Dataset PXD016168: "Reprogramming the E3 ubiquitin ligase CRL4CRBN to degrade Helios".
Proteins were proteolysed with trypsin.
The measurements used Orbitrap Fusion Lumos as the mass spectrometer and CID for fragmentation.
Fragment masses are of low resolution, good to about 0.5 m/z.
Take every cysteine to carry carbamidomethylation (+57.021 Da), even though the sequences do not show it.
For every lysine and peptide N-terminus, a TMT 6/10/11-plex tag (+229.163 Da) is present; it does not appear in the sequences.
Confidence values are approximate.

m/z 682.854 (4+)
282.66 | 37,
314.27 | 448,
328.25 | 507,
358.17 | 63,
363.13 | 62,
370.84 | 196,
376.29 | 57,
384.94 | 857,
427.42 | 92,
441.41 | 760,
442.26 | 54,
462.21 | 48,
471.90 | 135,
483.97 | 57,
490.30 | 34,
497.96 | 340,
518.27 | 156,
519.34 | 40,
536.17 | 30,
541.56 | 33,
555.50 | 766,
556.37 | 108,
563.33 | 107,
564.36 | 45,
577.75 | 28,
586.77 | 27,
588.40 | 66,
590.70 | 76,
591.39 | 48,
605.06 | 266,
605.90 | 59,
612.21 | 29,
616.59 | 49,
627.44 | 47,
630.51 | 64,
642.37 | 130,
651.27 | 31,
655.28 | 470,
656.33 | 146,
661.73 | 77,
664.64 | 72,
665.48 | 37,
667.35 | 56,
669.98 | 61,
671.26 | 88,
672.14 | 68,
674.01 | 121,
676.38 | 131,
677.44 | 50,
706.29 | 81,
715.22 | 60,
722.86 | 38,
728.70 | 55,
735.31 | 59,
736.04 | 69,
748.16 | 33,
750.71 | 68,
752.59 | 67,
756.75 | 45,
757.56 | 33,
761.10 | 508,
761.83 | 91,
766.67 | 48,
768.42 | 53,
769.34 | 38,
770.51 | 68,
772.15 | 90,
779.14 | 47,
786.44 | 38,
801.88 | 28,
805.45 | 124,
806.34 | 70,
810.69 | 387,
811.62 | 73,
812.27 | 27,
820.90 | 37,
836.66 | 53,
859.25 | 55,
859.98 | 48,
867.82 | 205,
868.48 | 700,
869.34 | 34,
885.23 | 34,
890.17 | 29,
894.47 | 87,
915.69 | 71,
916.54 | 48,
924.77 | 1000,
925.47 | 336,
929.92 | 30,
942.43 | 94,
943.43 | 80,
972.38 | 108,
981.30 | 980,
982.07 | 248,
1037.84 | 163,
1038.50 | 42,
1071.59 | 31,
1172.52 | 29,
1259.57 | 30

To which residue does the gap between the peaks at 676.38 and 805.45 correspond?
The interval measures 129.07 and matches glutamate (E), residue mass 129.04.

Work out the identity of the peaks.
363.13 y3 +STR
462.21 y4 +V
563.33 y5 +T
676.38 y6 +L
805.45 y7 +E
942.43 y8 +H
471.90 y8++
1071.59 y9 +E
1172.52 y10 +T
586.77 y10++
1259.57 y11 +S
761.10 y13++ +FN
810.69 y14++ +V
867.82 y15++ +D
924.77 y16++ +L
981.30 y17++ +L
1037.84 y18++ +L
358.17 b1 +Q
518.27 b2 +C
655.28 b3 +H
328.25 b3++
768.42 b4 +L
384.94 b4++
441.41 b5++ +L
497.96 b6++ +L
555.50 b7++ +D
605.06 b8++ +V
642.37 b14+++
490.30 a2
519.34 b2 isotope
564.36 y5 isotope
656.33 b3 isotope
677.44 y6 isotope
806.34 y7 isotope

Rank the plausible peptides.
QCHLLLDVFNSTEHELTVSTR
Assignment confidence: 99%